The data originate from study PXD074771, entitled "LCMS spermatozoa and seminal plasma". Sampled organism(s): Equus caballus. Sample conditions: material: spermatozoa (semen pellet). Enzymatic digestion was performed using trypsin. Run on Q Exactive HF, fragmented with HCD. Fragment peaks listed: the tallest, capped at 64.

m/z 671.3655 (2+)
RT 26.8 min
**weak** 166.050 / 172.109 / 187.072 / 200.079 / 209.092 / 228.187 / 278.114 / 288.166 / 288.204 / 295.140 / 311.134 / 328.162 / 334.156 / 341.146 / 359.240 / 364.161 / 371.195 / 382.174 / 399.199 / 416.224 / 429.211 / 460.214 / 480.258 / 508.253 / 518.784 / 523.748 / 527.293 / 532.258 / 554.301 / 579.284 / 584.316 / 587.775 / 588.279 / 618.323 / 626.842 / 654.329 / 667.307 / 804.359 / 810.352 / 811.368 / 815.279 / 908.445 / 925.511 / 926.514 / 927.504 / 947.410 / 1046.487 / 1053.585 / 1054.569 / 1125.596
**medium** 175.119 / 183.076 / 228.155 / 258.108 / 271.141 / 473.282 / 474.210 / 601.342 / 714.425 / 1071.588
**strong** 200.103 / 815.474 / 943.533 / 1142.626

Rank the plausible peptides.
- AQAQQTLQNALR, 99%

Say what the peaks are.
a2: 172.11
y1: 175.12
b2-NH3: 183.08
b2: 200.10
b3: 271.14
y2: 288.20
int QAQ: 328.16
y3: 359.24
b4-NH3: 382.17
b4: 399.20
int AQQT: 429.21
y4: 473.28
y9-H2O(2+): 527.29
y5-NH3: 584.32
y5: 601.34
y11-H2O(2+): 626.84
y6: 714.43
y7: 815.47
y8-NH3: 926.51
y8: 943.53
y9-H2O: 1053.59
y9-NH3: 1054.57
y9: 1071.59
y10-NH3: 1125.60
y10: 1142.63

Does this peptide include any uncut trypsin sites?
No.

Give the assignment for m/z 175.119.
The ion observed at m/z 175.119 is y1. It represents the last residue (R), charge 1+.

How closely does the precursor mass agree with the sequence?
The mass error is +0.3 ppm, as the calculated m/z is 671.3653.

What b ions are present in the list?
b2, b3 and b4.